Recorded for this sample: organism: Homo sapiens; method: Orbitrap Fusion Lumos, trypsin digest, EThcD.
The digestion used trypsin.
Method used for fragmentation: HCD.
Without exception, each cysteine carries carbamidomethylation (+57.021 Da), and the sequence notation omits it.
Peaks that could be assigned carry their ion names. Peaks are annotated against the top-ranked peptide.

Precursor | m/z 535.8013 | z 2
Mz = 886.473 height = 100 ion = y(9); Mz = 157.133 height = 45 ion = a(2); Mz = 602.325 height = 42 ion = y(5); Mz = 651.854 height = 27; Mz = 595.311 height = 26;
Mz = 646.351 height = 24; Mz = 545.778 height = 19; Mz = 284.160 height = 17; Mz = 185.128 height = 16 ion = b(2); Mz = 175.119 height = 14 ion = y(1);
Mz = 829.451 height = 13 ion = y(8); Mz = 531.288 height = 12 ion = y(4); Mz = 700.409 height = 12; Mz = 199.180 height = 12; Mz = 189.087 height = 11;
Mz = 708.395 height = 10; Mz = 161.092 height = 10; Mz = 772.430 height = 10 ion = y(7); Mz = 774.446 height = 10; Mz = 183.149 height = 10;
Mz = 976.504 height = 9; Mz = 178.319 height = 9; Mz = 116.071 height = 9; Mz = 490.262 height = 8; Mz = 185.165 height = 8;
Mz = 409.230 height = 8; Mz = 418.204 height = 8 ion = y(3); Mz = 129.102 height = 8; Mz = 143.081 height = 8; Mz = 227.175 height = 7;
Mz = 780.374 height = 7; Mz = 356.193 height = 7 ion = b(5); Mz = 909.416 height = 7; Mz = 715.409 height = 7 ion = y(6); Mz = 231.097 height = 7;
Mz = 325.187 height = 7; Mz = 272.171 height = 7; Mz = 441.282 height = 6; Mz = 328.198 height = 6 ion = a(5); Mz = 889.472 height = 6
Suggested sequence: ALGGGIAIQDR
Match confidence: 99%
Modifications: none
Formula: C45H79N15O15
Calculated mass: 1069.5880 Da
Mass error: +0.0 ppm
Intensity explained: 48%
Backbone bonds with an ion: 8 of 10
Neutral mass: 1069.588 Da